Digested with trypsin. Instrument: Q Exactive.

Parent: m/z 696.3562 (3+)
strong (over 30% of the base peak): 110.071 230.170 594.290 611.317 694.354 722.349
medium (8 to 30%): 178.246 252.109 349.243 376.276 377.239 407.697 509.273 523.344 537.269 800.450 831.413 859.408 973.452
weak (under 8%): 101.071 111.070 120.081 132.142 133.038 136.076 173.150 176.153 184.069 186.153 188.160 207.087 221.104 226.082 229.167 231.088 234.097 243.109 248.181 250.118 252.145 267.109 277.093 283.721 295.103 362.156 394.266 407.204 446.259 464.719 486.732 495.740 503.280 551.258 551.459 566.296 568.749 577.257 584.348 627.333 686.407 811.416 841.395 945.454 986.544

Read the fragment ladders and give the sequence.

Taking the precursor at m/z 696.3562 with its charge of 3+, we get a neutral mass of 2086.047 Da.

From the C-terminus, the y series, with water plus one proton (19.018) as its origin:
y1 376.276: +357.258 = K(+229.16)
y2 523.344: +147.068 = F
y3 686.407: +163.063 = Y
y4 800.450: +114.043 = N
y 986.544: +186.094 = a mass that would fit W, or S + V
Remaining mass between the last y ion and MH+: 1100.51 = residues left unassigned

b ladder as read from the N-terminus, with a proton (1.007) as the base:
b1 377.239: +376.232 = F with the terminal +229.16
b2 537.269: +160.030 = C(+57.02)
b3 594.290: +57.021 = G
b4 722.349: +128.059 = Q
b5 859.408: +137.059 = H
b6 973.452: +114.044 = N

b 973.452 plus y 986.544 differs from the neutral mass plus two protons by 128.07 = Q

These singly charged ions give only part of the sequence: (+229.16)-FC(+57.02)GQHNQ(186.094 Da)NYFK(+229.16).

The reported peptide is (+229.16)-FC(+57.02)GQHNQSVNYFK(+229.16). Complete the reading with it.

Gap 186.094 -> SV (186.100)
The whole peptide comes to 2086.046 Da, against 2086.047 measured.

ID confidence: firm
Labelled peaks: 101.071 = immonium Q | 110.071 = immonium H | 120.081 = immonium F | 136.076 = immonium Y | 230.170 = cleaved tag | 243.109 = int NQ | 252.109 = int HN | 349.243 = a1 | 376.276 = y1 | 377.239 = b1 | 509.273 = a2 | 523.344 = y2 | 537.269 = b2 | 551.258 = b7^2 | 566.296 = a3 | 594.290 = b3 | 686.407 = y3 | 694.354 = a4 | 722.349 = b4 | 800.450 = y4 | 831.413 = a5 | 841.395 = b5-H2O | 859.408 = b5 | 945.454 = a6 | 973.452 = b6 | 986.544 = y6